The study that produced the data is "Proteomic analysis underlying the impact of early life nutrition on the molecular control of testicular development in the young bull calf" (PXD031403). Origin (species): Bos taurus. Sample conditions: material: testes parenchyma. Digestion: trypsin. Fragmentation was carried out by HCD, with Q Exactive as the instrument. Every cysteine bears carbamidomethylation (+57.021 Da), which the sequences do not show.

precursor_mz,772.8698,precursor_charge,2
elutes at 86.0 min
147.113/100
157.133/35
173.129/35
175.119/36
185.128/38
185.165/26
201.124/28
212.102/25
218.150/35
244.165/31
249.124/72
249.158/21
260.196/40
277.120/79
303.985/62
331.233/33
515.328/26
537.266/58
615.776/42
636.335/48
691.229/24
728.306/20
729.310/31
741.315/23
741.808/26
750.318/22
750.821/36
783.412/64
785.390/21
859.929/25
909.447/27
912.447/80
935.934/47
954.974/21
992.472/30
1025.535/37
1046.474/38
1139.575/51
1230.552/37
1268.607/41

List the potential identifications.
FEENLEFVGFDAK
Certainty: near certain

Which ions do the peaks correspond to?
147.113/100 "y1+"
157.133/35 "unassigned"
173.129/35 "unassigned"
175.119/36 "unassigned"
185.128/38 "unassigned"
185.165/26 "unassigned"
201.124/28 "y2-NH3+"
212.102/25 "unassigned"
218.150/35 "y2+"
244.165/31 "unassigned"
249.124/72 "a2+"
249.158/21 "unassigned"
260.196/40 "unassigned"
277.120/79 "b2+"
303.985/62 "unassigned"
331.233/33 "unassigned"
515.328/26 "unassigned"
537.266/58 "y5+"
615.776/42 "unassigned"
636.335/48 "y6+"
691.229/24 "unassigned"
728.306/20 "unassigned"
729.310/31 "unassigned"
741.315/23 "unassigned"
741.808/26 "unassigned"
750.318/22 "unassigned"
750.821/36 "unassigned"
783.412/64 "y7+"
785.390/21 "unassigned"
859.929/25 "unassigned"
909.447/27 "unassigned"
912.447/80 "y8+"
935.934/47 "unassigned"
954.974/21 "unassigned"
992.472/30 "unassigned"
1025.535/37 "y9+"
1046.474/38 "unassigned"
1139.575/51 "y10+"
1230.552/37 "unassigned"
1268.607/41 "y11+"